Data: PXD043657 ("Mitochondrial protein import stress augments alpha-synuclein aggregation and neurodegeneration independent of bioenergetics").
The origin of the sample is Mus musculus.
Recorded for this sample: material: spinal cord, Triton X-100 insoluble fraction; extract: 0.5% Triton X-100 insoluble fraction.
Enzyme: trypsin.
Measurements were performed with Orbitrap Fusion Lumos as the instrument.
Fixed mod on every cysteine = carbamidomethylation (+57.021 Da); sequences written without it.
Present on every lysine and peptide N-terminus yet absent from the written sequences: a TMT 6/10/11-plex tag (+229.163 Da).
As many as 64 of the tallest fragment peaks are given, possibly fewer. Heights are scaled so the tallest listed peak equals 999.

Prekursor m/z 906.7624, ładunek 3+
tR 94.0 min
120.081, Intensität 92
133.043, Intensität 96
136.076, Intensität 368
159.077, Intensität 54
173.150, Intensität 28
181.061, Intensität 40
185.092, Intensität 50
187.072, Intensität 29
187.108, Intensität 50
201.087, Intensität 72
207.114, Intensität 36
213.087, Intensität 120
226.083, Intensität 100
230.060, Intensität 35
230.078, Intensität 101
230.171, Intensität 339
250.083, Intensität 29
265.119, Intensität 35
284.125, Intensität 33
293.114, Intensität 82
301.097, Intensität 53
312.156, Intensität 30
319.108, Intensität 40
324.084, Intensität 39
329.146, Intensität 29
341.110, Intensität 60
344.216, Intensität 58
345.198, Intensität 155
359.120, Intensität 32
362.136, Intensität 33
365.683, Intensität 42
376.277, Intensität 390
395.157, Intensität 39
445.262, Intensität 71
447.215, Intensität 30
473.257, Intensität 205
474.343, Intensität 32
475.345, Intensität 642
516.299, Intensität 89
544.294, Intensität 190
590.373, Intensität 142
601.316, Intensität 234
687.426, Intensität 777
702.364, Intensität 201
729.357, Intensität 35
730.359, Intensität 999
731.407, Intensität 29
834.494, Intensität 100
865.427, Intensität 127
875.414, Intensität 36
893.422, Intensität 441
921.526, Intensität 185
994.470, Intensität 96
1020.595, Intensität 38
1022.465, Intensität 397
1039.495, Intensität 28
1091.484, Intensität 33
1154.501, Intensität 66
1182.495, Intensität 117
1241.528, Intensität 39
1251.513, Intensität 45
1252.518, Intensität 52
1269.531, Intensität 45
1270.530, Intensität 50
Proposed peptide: DQAGEYECSAENDVSFPDVK (99%)
Mods: only the fixed ones
Theoretical neutral mass: 2717.2532 Da
Mass error: +4.5 ppm
Backbone bonds with an ion: 16 of 19
Source protein: Neuronal growth regulator 1 (Negr1, Q80Z24)
Stretches of unproven order: A10-D13
Explained peaks: 120.081 (immonium F); 133.043 (immonium C(cam)); 136.076 (immonium Y); 159.077 (int. SA); 185.092 (int. PD-CO); 187.072 (int. GE); 187.108 (int. VS); 201.087 (int. AE); 213.087 (int. PD); 230.078 (int. ND); 230.171 (intact tag); 265.119 (int. EY-CO); 293.114 (int. EY); 301.097 (int. CSA-H2O); 312.156 (int. PDV); 319.108 (int. CSA); 329.146 (int. NDV); 341.110 (int. END-H2O); 344.216 (y4++); 345.198 (b1+); 359.120 (int. END); 376.277 (y1+); 445.262 (a2+); 473.257 (b2+); 475.345 (y2+); 516.299 (a3+); 544.294 (b3+); 590.373 (y3+); 601.316 (b4+); 687.426 (y4+); 702.364 (a5+); 730.359 (b5+); 834.494 (y5+); 865.427 (a6+); 875.414 (b6-H2O+); 893.422 (b6+); 921.526 (y6+); 994.470 (a7+); 1020.595 (y7+); 1022.465 (b7+); 1154.501 (a8+); 1182.495 (b8+); 1241.528 (a9+); 1251.513 (b9-H2O+); 1252.518 (b9-H2O+ iso1); 1269.531 (b9+); 1270.530 (b9+ iso1)